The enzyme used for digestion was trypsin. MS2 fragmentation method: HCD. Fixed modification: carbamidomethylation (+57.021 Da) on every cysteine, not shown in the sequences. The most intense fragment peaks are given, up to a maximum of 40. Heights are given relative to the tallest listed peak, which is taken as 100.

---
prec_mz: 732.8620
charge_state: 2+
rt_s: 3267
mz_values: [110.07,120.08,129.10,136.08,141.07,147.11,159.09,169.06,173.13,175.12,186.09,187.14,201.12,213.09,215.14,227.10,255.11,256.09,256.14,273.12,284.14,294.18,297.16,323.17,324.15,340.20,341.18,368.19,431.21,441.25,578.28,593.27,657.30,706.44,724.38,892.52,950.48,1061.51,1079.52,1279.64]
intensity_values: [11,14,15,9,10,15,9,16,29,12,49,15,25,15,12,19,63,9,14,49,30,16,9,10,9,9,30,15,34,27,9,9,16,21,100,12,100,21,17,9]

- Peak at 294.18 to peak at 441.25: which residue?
  Gap: 147.07 | Match: phenylalanine (F) | Residue mass: 147.07

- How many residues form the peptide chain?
  Peptide length = 12 residues.

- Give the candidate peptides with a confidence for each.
  ANSLEPEPWFFK (99%)

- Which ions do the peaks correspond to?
  147.11 y1+ +K | 294.18 y2+ +F | 441.25 y3+ +F | 724.38 y5+ +PW | 950.48 y7+ +PE | 1079.52 y8+ +E | 1279.64 y10+ +SL | 186.09 b2+ +AN | 273.12 b3+ +S | 129.10 y1-H2O+ | 1061.51 y8-H2O+ | 169.06 b2-NH3+ | 255.11 b3-H2O+ | 256.09 b3-NH3+ | 368.19 b4-H2O+ | 173.13 int. SL-CO | 201.12 int. SL | 227.10 int. EP | 256.14 int. PW-CO | 284.14 int. PW | 324.15 int. PEP | 431.21 int. PWF | 578.28 int. PWFF | 657.30 int. PEPWF | 120.08 F immonium | 159.09 W immonium

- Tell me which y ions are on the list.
  y1, y2, y3, y5, y7, y8 and y10.

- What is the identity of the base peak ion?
  The m/z 950.48 peak is y7+, meaning the last 7 residues (PEPWFFK), charge 1+.

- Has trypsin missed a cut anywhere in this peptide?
  No, none.

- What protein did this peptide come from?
  Tyrosine-protein kinase Lck (LCK, P06239, Homo sapiens), residues 119 to 130.